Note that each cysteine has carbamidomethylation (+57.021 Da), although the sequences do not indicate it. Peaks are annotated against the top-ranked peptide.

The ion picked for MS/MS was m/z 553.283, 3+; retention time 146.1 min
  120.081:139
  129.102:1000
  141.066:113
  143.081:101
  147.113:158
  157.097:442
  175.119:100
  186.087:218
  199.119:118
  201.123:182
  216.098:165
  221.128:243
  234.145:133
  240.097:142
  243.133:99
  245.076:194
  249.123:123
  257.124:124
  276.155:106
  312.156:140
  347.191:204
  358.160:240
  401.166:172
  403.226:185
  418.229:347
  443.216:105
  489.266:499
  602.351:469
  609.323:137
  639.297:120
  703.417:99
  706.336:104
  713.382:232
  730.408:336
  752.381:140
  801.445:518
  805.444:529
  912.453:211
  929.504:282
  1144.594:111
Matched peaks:
mz,ion
147.113,y1
276.155,y2
347.191,y3
418.229,y4
489.266,y5
602.351,y6
730.408,y7
801.445,y8
929.504,y9
1144.594,y11
157.097,b1
401.166,b3
713.382,y7-NH3
129.102,a1
143.081,internal AA
201.123,internal LS
216.098,internal SQ
245.076,internal ED
257.124,internal QQ
358.160,internal EDL
Likeliest peptide: (+43.01)-IEDLSQQAQLAAAEK
Confidence: 0.99
Mods: carbamylation on the N-terminus; Formula: C69H116N20O27; Protein: Nascent polypeptide-associated complex subunit alpha (NACA, Q13765); Location: 128-142; Species: Homo sapiens; Residues the ladder does not order: E2-D3, S5-Q6

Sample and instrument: Organism of origin: Homo sapiens. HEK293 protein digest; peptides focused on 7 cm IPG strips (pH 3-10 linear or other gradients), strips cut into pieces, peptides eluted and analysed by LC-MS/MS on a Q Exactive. Sample details: run type: fraction series; strain: HEK293; material: cells; dose: 250 µg peptide; fraction: 01. Proteins were proteolysed with trypsin. Fragmentation was done with HCD.